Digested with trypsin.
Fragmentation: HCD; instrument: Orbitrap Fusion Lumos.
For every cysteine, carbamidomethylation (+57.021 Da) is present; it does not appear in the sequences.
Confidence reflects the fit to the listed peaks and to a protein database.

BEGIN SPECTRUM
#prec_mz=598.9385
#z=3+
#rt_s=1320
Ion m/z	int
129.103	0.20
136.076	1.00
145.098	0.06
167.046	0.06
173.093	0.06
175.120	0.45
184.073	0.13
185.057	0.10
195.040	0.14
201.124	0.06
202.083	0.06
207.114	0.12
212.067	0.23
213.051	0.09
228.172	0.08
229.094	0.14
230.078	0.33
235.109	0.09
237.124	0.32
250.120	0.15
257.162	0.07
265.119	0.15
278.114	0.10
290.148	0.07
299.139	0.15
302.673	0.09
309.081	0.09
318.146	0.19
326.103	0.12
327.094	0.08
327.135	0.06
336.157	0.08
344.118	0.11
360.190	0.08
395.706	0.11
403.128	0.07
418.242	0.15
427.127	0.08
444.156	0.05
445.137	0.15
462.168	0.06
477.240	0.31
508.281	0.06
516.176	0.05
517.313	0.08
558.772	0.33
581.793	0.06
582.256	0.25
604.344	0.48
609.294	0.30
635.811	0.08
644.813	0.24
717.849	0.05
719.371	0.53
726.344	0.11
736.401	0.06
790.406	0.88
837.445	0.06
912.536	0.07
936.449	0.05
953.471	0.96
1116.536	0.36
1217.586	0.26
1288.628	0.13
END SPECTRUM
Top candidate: [Formyl]-SNNYATYYADSVKDR
Conf.: 70%
Other contenders: S[Formyl]NNYATYYADSVKDR (15%); something unlisted (15%)
The fragments leave the site open.
Fragment assignments for the first candidate:
imm. Y: 136.076
y8: 953.471
y7: 790.406
y6: 719.371
y5: 604.344
y1: 175.120
y9: 1116.536
y9^2: 558.772
b2: 230.078
int TY-28: 237.124
y8^2: 477.240
y10^2: 609.294
y10: 1217.586
y11^2: 644.813
b2-18: 212.067
int YAT-18: 318.146
y3: 418.242
int YY-28: 299.139
int TY: 265.119
int NY-28: 250.120
int NN: 229.094
y11: 1288.628
int YA-28: 207.114
y7^2: 395.706
y12^2: 726.344
b3: 344.118
int NY: 278.114
b2-17: 213.051
int YA: 235.109
y5^2: 302.673
y11-18^2: 635.811
b3-17: 327.094
int YAT: 336.157
y4: 517.313
y6^2: 360.190
int VK: 228.172
y2: 290.148
int YY: 327.135
int AT-28: 145.098
int AT: 173.093
a2: 202.083
y8-17: 936.449